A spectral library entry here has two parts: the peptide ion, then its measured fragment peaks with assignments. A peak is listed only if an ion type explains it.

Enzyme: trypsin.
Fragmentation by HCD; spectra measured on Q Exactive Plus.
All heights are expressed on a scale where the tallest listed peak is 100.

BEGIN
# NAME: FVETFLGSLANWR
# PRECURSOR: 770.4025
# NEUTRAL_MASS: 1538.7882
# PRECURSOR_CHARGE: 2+
Ion m/z    rel_int    label
--------------------------------
120.081    100        Imm-F
158.092    4          y1-NH3
159.091    8          Imm-W
175.119    18         y1
201.124    4          int. SL
219.149    70         a2
221.128    7          int. TF-CO
229.119    5          int. VE
233.165    5          int. FL-CO
247.144    24         b2
249.123    7          int. TF
261.159    6          int. FL
361.197    5          y2
376.186    4          b3
459.223    7          b4-H2O
475.241    6          y3
546.278    8          y4
659.363    5          y5
746.394    6          y6
803.415    32         y7
916.498    19         y8
1063.567   6          y9
1164.610   6          y10
1293.659   4          y11
END
Confidence: high

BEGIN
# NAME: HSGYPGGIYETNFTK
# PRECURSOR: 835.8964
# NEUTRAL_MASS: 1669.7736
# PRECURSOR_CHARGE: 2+
Ion m/z    rel_int    label
--------------------------------
120.081    47         Imm-F
129.102    70         y1-H2O
130.086    23         y1-NH3
136.076    70         Imm-Y
147.113    33         y1
155.081    9          int. PG
197.104    9          a2
212.102    15         int. PGG
216.098    12         int. TN
225.098    100        b2
248.161    23         y2
264.109    17         b3-H2O
282.119    27         b3
293.112    10         int. YE
325.187    14         int. PGGI
395.229    13         y3
417.187    38         a4
427.171    10         b4-H2O
445.182    28         b4
488.251    9          int. PGGIY
610.323    19         y5
769.364    8          b8
902.430    9          y7
1226.599   21         y11
END
Confidence: high

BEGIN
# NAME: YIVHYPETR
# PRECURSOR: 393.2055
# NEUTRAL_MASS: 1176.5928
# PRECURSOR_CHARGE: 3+
Ion m/z    rel_int    label
--------------------------------
136.075    100        Imm-Y
158.092    5          y1-NH3
175.119    17         y1
199.107    3          int. PE-CO
209.139    8          int. VH-CO
227.102    3          int. PE
237.134    27         int. VH
249.159    21         a2
251.634    3          y4++
273.134    14         int. HY-CO
276.166    41         y2
277.155    2          b2
301.129    14         int. HY
350.218    6          int. IVH
387.198    2          b6++
400.197    6          int. VHY
401.695    5          y6++
405.208    3          y3
502.261    30         y4
665.324    16         y5
802.382    3          y6
END
Confidence: high

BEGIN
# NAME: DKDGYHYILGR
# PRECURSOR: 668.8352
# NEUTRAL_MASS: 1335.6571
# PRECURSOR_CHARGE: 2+
Ion m/z    rel_int    label
--------------------------------
136.076    84         Imm-Y
157.109    15         y1-H2O
158.092    19         y1-NH3
175.119    83         y1
226.119    53         b2-H2O
232.140    60         y2
244.129    26         b2
328.197    19         y3-NH3
345.224    46         y3
359.155    19         b3
458.309    50         y4
621.372    100        y5
758.431    54         y6
978.523    59         y8
1093.546   30         y9
END
Confidence: high

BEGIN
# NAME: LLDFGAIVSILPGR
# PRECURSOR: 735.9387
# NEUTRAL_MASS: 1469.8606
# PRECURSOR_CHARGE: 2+
Ion m/z    rel_int    label
--------------------------------
120.081    100        Imm-F
173.128    12         int. SI-CO
175.119    55         y1
183.149    18         int. LP-CO
199.180    46         a2
201.123    10         int. SI
211.142    9          int. LP
227.175    24         b2
242.148    15         int. GAI
276.134    11         int. FGA
312.165    17         y3-NH3
320.123    15         int. DFG
329.193    31         y3
342.201    24         b3
391.161    11         int. DFGA
442.277    13         y4
555.360    9          y5
642.393    13         y6
741.463    26         y7
854.545    15         y8
982.599    14         y10
1244.699   11         y12
END
Confidence: high